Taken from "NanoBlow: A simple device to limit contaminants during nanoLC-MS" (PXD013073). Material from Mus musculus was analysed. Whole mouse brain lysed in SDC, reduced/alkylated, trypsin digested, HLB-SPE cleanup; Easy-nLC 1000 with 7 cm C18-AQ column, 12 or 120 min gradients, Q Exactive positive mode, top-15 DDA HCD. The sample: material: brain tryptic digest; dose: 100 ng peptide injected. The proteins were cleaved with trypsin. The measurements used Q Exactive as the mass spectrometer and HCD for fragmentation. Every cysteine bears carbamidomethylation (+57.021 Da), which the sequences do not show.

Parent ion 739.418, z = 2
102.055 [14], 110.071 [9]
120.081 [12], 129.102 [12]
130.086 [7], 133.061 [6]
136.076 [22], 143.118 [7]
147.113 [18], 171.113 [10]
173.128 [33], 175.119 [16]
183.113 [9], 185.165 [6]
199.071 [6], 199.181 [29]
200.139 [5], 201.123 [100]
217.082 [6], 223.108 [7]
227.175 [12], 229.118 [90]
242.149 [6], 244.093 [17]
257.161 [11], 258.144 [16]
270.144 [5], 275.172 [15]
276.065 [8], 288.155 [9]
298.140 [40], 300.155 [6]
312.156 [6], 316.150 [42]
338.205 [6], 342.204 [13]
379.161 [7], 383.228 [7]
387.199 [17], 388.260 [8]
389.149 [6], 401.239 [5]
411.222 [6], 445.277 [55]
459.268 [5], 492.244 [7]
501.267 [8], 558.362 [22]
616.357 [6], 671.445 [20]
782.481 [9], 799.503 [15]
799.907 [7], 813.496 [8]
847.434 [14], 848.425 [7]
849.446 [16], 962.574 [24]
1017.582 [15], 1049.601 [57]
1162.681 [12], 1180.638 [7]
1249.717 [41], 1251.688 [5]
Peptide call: VESLSYQLLGLQK
Certainty: 0.99
PTMs: none; Theoretical neutral mass: 1476.8188 Da; Backbone bonds with an ion: 11 of 12; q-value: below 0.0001; From protein: Lamin-B2 (Lmnb2, P21619); Order taken from the database: V1-E2
Fragment matches:
  102.055 E immonium
  129.102 y1-H2O
  130.086 y1-NH3
  136.076 Y immonium
  143.118 internal-LG-CO
  147.113 y1
  171.113 internal-LG
  199.071 internal-ES-H2O
  199.181 internal-LL-CO
  201.123 a2
  217.082 internal-ES
  227.175 internal-LL
  229.118 b2
  242.149 internal-QL
  257.161 y2-H2O
  258.144 y2-NH3
  275.172 y2
  288.155 a3
  298.140 b3-H2O
  316.150 b3
  379.161 internal-SYQ
  388.260 y3
  411.222 b4-H2O
  445.277 y4
  492.244 internal-LSYQ
  558.362 y5
  616.357 y11-H2O++
  671.445 y6
  782.481 y7-NH3
  799.503 y7
  962.574 y8
  1049.601 y9
  1162.681 y10
  1249.717 y11